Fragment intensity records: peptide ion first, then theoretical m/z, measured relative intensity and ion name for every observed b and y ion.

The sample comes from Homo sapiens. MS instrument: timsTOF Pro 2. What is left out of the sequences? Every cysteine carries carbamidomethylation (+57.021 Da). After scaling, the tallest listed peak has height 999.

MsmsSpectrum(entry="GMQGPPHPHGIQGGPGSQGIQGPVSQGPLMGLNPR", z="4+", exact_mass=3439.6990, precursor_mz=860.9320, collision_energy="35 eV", msms={272.172: (468, "y2"), 449.252: (425, "y8^2"), 471.202: (304, "b5"), 477.763: (869, "y9^2"), 499.299: (314, "y4"), 541.792: (483, "y10^2"), 556.320: (309, "y5"), 585.308: (488, "y11^2"), 676.320: (396, "b14^2"), 683.369: (792, "y13^2"), 687.361: (618, "y6"), 705.314: (275, "b7"), 711.880: (473, "y14^2"), 753.357: (396, "b16^2"), 775.909: (488, "y15^2"), 800.445: (314, "y7"), 860.902: (483, "b18^2"), 860.962: (348, "y17^2"), 889.413: (434, "b19^2"), 897.497: (386, "y8"), 939.425: (232, "b9"), 945.955: (999, "b20^2"), 954.519: (936, "y9"), 996.447: (198, "b10"), 1009.984: (589, "b21^2"), 1038.495: (777, "b22^2"), 1045.544: (540, "y21^2"), 1082.578: (164, "y10"), 1087.021: (304, "b23^2"), 1136.556: (579, "b24^2"), 1169.609: (357, "y11"), 1244.101: (338, "b26^2"), 1272.612: (565, "b27^2"), 1351.632: (43, "b14"), 1377.680: (357, "b29^2"), 1422.752: (208, "y14"), 1443.200: (492, "b30^2")})

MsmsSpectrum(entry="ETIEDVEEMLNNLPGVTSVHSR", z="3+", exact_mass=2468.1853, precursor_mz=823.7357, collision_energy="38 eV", msms={231.098: (133, "b2"), 262.151: (156, "y2"), 343.683: (151, "y6^2"), 344.182: (219, "b3"), 399.210: (130, "y3"), 421.728: (206, "y8^2"), 470.254: (330, "y9^2"), 473.224: (105, "b4"), 498.278: (133, "y4"), 526.796: (202, "y10^2"), 583.817: (132, "y11^2"), 585.310: (138, "y5"), 588.251: (120, "b5"), 640.839: (136, "y12^2"), 686.358: (133, "y6"), 687.320: (153, "b6"), 697.381: (135, "y13^2"), 762.901: (179, "y14^2"), 785.426: (92, "y7"), 816.362: (104, "b7"), 827.422: (138, "y15^2"), 842.448: (194, "y8"), 891.944: (461, "y16^2"), 939.501: (999, "y9"), 941.478: (117, "y17^2"), 945.405: (243, "b8"), 998.991: (173, "y18^2"), 1052.585: (135, "y10"), 1063.513: (157, "y19^2"), 1076.445: (85, "b9"), 1120.055: (135, "y20^2"), 1166.628: (147, "y11"), 1189.529: (119, "b10"), 1280.671: (67, "y12"), 1303.572: (34, "b11"), 1393.755: (16, "y13"), 1417.615: (68, "b12"), 1530.699: (130, "b13")})

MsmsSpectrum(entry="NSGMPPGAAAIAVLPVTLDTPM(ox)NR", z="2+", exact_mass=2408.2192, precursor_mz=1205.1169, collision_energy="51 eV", msms={487.197: (880, "b5"), 634.298: (447, "y5"), 712.308: (999, "b8"), 963.456: (723, "y8"), 1038.504: (500, "b12"), 1159.578: (289, "y10"), 1272.662: (644, "y11"), 1371.730: (565, "y12"), 1697.925: (118, "y16")})

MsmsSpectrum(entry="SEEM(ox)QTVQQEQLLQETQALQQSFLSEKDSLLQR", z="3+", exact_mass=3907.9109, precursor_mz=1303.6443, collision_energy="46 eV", msms={621.218: (465, "b5"), 821.335: (431, "b7"), 859.500: (388, "y7"), 896.484: (999, "y15^2"), 1046.555: (508, "y18^2"), 1075.574: (594, "y9"), 1077.452: (500, "b9"), 1175.106: (921, "y20^2"), 1231.648: (603, "y21^2"), 1544.799: (534, "y26^2")})

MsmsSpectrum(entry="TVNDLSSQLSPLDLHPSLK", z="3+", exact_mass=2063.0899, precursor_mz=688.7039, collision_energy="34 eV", msms={201.123: (525, "b2"), 260.197: (335, "y2"), 315.166: (299, "b3"), 430.193: (725, "b4"), 444.282: (999, "y4"), 510.298: (496, "y9^2"), 543.277: (310, "b5"), 553.814: (376, "y10^2"), 581.341: (324, "y5"), 610.356: (445, "y11^2"), 630.309: (182, "b6"), 674.385: (233, "y12^2"), 694.425: (441, "y6"), 717.341: (299, "b7"), 717.901: (554, "y13^2"), 761.417: (478, "y14^2"), 809.452: (324, "y7"), 817.959: (376, "y15^2"), 845.400: (492, "b8"), 875.473: (401, "y16^2"), 922.536: (259, "y8"), 932.494: (857, "y17^2"), 958.484: (233, "b9"), 959.499: (314, "b18^2"), 982.028: (474, "y18^2"), 1019.588: (722, "y9"), 1045.516: (186, "b10"), 1106.620: (383, "y10"), 1219.704: (193, "y11"), 1347.763: (160, "y12")})

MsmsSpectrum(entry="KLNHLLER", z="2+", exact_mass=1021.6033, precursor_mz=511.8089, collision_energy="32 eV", msms={356.229: (793, "b3"), 417.246: (608, "y3"), 530.330: (999, "y4"), 606.372: (640, "b5"), 667.389: (456, "y5"), 719.456: (912, "b6"), 781.432: (815, "y6"), 848.499: (858, "b7"), 894.516: (966, "y7")})

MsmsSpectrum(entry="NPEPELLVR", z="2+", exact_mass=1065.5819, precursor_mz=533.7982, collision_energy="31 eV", msms={274.187: (94, "y2"), 341.146: (183, "b3"), 387.271: (177, "y3"), 500.355: (112, "y4"), 567.241: (43, "b5"), 629.398: (64, "y5"), 726.451: (999, "y6"), 793.409: (45, "b7"), 855.493: (61, "y7"), 952.546: (61, "y8")})

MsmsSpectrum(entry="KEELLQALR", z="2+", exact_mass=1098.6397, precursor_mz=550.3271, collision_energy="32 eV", msms={387.187: (717, "b3"), 487.299: (999, "y4"), 500.271: (869, "b4"), 600.383: (706, "y5"), 713.467: (456, "y6"), 741.414: (652, "b6"), 842.509: (532, "y7"), 971.552: (706, "y8")})

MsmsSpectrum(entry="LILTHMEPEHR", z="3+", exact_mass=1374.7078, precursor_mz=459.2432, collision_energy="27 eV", msms={312.178: (377, "y2"), 399.682: (679, "y6^2"), 468.211: (635, "y7^2"), 468.255: (873, "b8^2"), 518.735: (993, "y8^2"), 538.273: (654, "y4"), 575.277: (773, "y9^2"), 631.819: (672, "y10^2"), 667.316: (214, "y5"), 798.356: (999, "y6"), 838.449: (371, "b7"), 935.415: (69, "y7"), 1036.463: (302, "y8")})